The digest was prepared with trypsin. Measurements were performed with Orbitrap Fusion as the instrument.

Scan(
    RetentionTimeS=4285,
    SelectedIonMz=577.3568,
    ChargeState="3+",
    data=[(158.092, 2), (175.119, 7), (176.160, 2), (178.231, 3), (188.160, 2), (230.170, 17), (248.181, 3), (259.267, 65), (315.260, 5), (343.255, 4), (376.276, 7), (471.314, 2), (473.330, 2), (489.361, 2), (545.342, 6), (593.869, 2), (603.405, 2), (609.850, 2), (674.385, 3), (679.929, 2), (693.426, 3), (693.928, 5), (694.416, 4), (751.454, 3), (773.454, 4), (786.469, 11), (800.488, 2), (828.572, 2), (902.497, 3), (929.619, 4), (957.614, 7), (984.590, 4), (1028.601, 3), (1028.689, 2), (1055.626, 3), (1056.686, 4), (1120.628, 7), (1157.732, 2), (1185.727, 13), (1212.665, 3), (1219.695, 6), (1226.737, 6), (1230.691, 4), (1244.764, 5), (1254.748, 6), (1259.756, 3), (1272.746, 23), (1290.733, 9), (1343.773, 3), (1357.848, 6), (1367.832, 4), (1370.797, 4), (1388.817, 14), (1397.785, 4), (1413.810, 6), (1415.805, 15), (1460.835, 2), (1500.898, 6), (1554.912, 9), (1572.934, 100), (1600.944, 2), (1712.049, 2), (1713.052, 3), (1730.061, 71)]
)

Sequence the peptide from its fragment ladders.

The precursor appears at m/z 577.3568 with charge 3+; its neutral mass is 1729.049 Da.

y ladder from the C-terminus, baseline water + proton = 19.018:
y1 175.119: +156.101 = R
y 545.342: +370.223 = a gap, not read here
y 674.385: +129.043 = E
y 773.454: +99.069 = V
y 902.497: +129.043 = E
y 1259.756: +357.259 = K(+229.16)
Step from the last y ion to MH+: 470.30 = perhaps L/I + Q, after taking off the terminal +229.16 (order unknown)

b series read N-terminus first; origin at a proton (1.007):
b1 343.255: +342.248 = L/I with the terminal +229.16
b2 471.314: +128.059 = Q
b3 828.572: +357.258 = K(+229.16)
b4 957.614: +129.042 = E
b5 1056.686: +99.072 = V
b6 1185.727: +129.041 = E

Sequence with mass gaps: (+229.16)-LQK(+229.16)EVE[370.223 Da]R. L stands for leucine or isoleucine, which have the same mass.

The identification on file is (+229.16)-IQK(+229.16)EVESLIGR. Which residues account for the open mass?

370.223: SLIG, 370.222 by calculation
The whole peptide comes to 1729.050 Da, against 1729.049 measured.

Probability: 0.99
Peak assignments: 1730.06 [prec]; 230.17 [intact tag]; 1185.73 [b6]; 957.61 [b4]; 175.12 [y1]; 545.34 [y5]; 1254.75 [b7-18]; 315.26 [a1]; 343.26 [b1]; 1370.80 [y10-17]; 1367.83 [b8-18]; 929.62 [a4]; 773.45 [y7]; 1056.69 [b5]; 694.42 [y10^2]; 902.50 [y8]; 674.39 [y6]; 1259.76 [y9]; 693.43 [b8^2]; 1157.73 [a6]; 471.31 [b2]; 158.09 [y1-17]; 1028.69 [a5]; 828.57 [b3]